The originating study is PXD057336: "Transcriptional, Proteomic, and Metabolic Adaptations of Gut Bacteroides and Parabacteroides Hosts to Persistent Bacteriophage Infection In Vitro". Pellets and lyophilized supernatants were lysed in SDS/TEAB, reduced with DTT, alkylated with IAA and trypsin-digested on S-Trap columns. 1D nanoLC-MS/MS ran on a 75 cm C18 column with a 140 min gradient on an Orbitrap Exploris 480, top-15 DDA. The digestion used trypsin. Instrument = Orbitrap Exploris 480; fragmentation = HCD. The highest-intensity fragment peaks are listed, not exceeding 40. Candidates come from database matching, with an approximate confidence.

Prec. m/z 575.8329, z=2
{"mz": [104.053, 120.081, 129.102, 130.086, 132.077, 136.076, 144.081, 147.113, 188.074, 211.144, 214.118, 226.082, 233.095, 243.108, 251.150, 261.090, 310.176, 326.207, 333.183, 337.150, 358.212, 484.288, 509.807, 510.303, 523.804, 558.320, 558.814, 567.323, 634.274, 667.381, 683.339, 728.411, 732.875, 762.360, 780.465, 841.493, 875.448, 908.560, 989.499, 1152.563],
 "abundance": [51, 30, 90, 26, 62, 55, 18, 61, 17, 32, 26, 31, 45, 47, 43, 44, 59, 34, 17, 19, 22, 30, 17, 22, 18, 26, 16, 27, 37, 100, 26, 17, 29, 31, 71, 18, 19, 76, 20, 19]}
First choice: NQKLPFIYK (almost certain, 99%)
Mods: none
Chemical formula: C56H87N13O13
Monoisotopic mass: 1149.6546 Da
Precursor mass error: -2.9 ppm
Share of listed intensity explained: 56%
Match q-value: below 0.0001
Precursor neutral mass: 1149.651 Da
Fragment matches: 120.081 is Imm-F | 129.102 is y1-H2O | 130.086 is y1-NH3 | 136.076 is Imm-Y | 147.113 is y1 | 211.144 is internal LP | 226.082 is b2-NH3 | 243.108 is b2 | 310.176 is y2 | 358.212 is internal LPF | 484.288 is b4 | 510.303 is y8-NH3²⁺ | 567.323 is precursor-NH3²⁺ | 667.381 is y5 | 728.411 is b6 | 780.465 is y6 | 841.493 is b7 | 908.560 is y7